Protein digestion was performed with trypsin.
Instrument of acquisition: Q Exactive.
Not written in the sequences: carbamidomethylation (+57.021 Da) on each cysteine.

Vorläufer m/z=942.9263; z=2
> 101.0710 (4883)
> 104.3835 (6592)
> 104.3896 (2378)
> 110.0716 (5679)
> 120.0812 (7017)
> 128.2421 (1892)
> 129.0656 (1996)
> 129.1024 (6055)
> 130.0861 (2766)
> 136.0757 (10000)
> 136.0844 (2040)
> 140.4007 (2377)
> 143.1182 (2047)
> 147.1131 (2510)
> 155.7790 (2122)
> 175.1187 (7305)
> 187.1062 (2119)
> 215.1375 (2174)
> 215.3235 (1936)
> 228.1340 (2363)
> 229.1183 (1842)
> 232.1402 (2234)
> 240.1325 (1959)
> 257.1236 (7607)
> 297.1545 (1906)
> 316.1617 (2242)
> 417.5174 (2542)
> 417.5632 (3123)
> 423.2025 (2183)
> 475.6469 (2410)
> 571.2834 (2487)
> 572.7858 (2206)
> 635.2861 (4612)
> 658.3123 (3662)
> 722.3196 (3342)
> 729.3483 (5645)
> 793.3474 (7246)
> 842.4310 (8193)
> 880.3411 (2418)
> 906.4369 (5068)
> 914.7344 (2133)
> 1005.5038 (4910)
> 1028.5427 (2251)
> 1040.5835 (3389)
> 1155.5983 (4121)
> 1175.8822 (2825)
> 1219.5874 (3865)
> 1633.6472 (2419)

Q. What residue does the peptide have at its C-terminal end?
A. It is arginine (R).

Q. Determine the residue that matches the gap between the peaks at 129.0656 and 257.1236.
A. The gap equals 128.0580 and corresponds to glutamine (Q), which has a residue mass of 128.0586.

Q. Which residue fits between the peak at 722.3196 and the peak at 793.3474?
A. Gap 71.0278: alanine (A), residue mass 71.0371.

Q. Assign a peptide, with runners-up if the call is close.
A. AGQM(+15.99)DFDVVIASPDTM(+15.99)R (0.99)

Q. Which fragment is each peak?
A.
m/z 842.43: y8-CH4SO
m/z 257.12: b3
m/z 175.12: y1
m/z 793.35: y7
m/z 120.08: immonium F
m/z 729.35: y7-CH4SO
m/z 906.44: y8
m/z 1005.50: y9
m/z 101.07: a2
m/z 635.29: y5
m/z 1155.60: y11-CH4SO
m/z 1219.59: y11
m/z 658.31: y6-CH4SO
m/z 722.32: y6
m/z 571.28: y5-CH4SO
m/z 880.34: b8
m/z 423.20: y3
m/z 129.07: b2